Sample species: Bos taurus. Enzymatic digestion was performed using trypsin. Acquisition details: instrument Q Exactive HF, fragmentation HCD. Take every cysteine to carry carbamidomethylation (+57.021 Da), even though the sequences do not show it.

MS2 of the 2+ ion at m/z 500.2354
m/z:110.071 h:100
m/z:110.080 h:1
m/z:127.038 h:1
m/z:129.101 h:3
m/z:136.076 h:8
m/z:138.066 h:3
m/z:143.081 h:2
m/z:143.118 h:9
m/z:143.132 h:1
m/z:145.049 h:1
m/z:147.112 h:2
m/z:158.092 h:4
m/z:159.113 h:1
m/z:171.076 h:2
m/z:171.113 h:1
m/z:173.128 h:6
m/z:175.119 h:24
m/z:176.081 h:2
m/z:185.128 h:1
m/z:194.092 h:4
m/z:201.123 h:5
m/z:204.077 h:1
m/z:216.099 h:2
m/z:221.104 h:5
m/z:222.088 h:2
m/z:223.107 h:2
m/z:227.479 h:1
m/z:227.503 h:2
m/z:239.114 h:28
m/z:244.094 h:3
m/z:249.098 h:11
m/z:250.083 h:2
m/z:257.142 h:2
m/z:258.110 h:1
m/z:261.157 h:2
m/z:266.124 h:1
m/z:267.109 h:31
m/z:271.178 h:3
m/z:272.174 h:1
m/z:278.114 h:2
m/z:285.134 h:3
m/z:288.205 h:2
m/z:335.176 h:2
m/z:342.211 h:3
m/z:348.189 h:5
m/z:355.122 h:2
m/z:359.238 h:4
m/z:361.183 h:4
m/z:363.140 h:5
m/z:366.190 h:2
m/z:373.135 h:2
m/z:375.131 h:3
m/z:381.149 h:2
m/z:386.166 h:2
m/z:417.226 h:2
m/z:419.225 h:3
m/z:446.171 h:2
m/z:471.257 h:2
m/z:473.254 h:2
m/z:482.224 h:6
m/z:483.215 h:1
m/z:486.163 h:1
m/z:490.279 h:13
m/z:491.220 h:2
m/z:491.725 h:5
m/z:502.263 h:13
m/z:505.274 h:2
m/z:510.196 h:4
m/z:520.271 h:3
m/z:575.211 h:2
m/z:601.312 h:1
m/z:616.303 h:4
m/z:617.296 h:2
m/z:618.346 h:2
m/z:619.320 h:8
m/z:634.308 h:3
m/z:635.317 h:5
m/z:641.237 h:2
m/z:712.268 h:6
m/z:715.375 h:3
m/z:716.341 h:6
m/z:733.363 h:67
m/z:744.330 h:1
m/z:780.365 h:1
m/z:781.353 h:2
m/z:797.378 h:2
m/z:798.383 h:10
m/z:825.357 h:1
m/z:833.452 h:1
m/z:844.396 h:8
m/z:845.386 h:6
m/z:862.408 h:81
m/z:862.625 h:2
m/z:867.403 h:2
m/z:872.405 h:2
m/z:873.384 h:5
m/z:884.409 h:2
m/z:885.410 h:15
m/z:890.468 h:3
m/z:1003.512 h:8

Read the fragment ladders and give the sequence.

With m/z 500.2354 and charge 2+, the precursor has a neutral mass of 998.456 Da.

Start at 19.018 (water plus a proton) and follow the y series from the C-terminus:
y1 175.119: +156.101 = R
y2 288.205: +113.086 = L/I
y3 359.238: +71.033 = A
y4 490.279: +131.041 = M
y5 619.320: +129.041 = E
y6 733.363: +114.043 = N
y7 862.408: +129.045 = E
Going from the last y ion to the whole peptide (MH+): 137.06 = H

b series, N-terminal residue first, counted from a proton (1.007):
b2 267.109: +266.102 = a gap, perhaps E + H
b3 381.149: +114.040 = N
b4 510.196: +129.047 = E
b5 641.237: +131.041 = M
b6 712.268: +71.031 = A
b7 825.357: +113.089 = L/I
Taking water and the last b ion from MH+ leaves 156.10 = R

The peptide assignment is HENEMALR, for which the calculated mass is 998.460 Da. The mass differences alone cannot distinguish L from I.

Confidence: 0.99
Fragment assignments:
immonium H: 110.071
y7: 862.408
y6: 733.363
b2: 267.109
a2: 239.114
y1: 175.119
y4: 490.279
b2-H2O: 249.098
y7-H2O: 844.396
y5: 619.320
y6-NH3: 716.341
b6: 712.268
y7-NH3: 845.386
b3-H2O: 363.140
p-NH3²⁺: 491.725
b4: 510.196
y3: 359.238
y1-NH3: 158.092
y2-NH3: 271.178
int(NEM): 375.131
int(EN): 244.094
y3-NH3: 342.211
int(NEMA): 446.171
b5: 641.237
int(EN-CO): 216.099
int(ENE): 373.135
y2: 288.205
b3: 381.149
y4-NH3: 473.254
int(ENE-H2O): 355.122
y5-H2O: 601.312
b7: 825.357
int(AL): 185.128
Looks chimeric with: LSYNTASNK, 2+, precursor 499.25. Ions: y1 147.112, b2 201.123, y2 261.157, y3 348.189, y4 419.225, y5 520.271, y7 797.378, y8 884.409